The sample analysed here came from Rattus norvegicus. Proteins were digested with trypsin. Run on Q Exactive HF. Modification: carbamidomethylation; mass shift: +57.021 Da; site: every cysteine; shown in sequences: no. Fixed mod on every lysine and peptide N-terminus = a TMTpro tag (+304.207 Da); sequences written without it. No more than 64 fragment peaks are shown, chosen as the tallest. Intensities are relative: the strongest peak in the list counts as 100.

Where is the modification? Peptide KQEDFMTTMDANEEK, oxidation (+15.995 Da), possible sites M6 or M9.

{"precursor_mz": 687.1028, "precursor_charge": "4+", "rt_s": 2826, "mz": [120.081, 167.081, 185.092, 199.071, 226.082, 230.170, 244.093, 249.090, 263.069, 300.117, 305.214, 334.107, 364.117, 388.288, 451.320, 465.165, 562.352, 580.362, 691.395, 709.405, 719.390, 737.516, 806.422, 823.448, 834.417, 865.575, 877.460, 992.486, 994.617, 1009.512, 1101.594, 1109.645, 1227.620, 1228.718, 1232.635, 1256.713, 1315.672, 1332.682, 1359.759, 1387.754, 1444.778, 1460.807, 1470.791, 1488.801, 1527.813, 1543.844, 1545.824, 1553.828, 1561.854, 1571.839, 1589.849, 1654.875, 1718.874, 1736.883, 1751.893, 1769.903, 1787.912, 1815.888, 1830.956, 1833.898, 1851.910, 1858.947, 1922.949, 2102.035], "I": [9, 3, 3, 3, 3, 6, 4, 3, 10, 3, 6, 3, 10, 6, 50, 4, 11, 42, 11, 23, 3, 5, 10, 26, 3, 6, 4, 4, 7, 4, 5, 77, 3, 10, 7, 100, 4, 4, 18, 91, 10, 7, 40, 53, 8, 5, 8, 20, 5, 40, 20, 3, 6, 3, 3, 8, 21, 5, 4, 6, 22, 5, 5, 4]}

M9 bears the modification, and the peptide is KQEDFMTTM[+15.9949]DANEEK. When tested against b6 at 1387.754, b7 at 1488.801 and b8 at 1589.849, the placement at M9 holds and the placement at M6 does not.

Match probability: 0.99
Matched peaks: imm F = 120.081 | internal NE-H2O = 226.082 | internal NE = 244.093 | internal TM[+15.9949] = 249.090 | internal M[+15.9949]D = 263.069 | tag ion = 305.214 | internal M[+15.9949]DA = 334.107 | internal TM[+15.9949]D = 364.117 | y1 = 451.320 | internal TTM[+15.9949]D = 465.165 | y2-H2O = 562.352 | y2 = 580.362 | y3-H2O = 691.395 | y3 = 709.405 | b1 = 737.516 | y4-NH3 = 806.422 | y4 = 823.448 | b2 = 865.575 | y5-NH3 = 877.460 | y6-NH3 = 992.486 | b3 = 994.617 | y6 = 1009.512 | b4 = 1109.645 | a5 = 1228.718 | b5 = 1256.713 | a6 = 1359.759 | b6 = 1387.754 | a7 = 1460.807 | b7-H2O = 1470.791 | b7 = 1488.801 | a8 = 1561.854 | b8-H2O = 1571.839 | b8 = 1589.849 | b9-H2O = 1718.874 | b9 = 1736.883 | b10-CH4SO = 1787.912 | b10-H2O = 1833.898 | b10 = 1851.910 | b11-CH4SO = 1858.947 | b11 = 1922.949 | b13-CH4SO = 2102.035